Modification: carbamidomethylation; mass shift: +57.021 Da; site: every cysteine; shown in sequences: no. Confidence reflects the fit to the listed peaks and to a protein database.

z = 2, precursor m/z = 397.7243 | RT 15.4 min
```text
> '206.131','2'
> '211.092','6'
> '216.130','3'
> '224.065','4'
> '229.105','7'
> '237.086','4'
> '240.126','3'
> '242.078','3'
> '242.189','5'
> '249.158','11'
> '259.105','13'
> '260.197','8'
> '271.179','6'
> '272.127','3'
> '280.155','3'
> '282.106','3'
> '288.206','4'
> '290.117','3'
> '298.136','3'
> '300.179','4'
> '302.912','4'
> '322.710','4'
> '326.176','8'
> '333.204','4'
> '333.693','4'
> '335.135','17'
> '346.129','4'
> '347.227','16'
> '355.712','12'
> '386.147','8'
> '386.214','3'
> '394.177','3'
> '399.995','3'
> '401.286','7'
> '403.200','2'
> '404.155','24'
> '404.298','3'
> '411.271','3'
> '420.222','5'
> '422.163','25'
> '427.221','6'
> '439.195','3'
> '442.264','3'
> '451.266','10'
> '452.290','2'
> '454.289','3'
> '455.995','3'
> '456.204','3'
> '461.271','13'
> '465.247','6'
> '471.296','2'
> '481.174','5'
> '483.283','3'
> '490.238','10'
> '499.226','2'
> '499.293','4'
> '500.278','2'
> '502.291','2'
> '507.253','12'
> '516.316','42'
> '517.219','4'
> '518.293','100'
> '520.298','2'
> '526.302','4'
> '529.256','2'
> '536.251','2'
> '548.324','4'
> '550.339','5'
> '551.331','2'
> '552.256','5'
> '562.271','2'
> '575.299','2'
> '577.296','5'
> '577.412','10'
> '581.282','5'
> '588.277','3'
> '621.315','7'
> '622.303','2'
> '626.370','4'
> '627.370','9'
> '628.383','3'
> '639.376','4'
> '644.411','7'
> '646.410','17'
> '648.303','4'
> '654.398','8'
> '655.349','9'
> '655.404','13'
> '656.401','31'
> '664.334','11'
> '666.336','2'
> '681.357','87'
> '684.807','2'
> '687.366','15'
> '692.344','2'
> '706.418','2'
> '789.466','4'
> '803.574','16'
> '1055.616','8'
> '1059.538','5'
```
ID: LYGNSIK [almost certain]
Mods: none
Elemental formula: C36H59N9O11
Calculated mass: 793.4334 Da
Precursor error: +0.8 ppm
Share of listed intensity explained: 34%
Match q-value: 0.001
Observed mass: 793.434 Da
Annotation: 249.158 is a2, 259.105 is internal GNS, 260.197 is y2, 335.135 is internal YGN, 347.227 is y3, 461.271 is y4, 500.278 is y5-H2O, 518.293 is y5, 664.334 is y6-NH3, 681.357 is y6

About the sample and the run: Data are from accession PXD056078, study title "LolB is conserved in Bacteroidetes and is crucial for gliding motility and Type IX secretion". Organism of origin: Flavobacterium johnsoniae. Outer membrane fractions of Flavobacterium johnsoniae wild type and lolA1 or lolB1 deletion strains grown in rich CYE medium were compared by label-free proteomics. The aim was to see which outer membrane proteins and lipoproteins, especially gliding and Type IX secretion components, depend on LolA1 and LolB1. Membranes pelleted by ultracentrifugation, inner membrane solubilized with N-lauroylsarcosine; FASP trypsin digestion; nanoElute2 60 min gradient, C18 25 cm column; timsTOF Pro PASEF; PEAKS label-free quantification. Protease used: trypsin. Instrument = timsTOF Pro.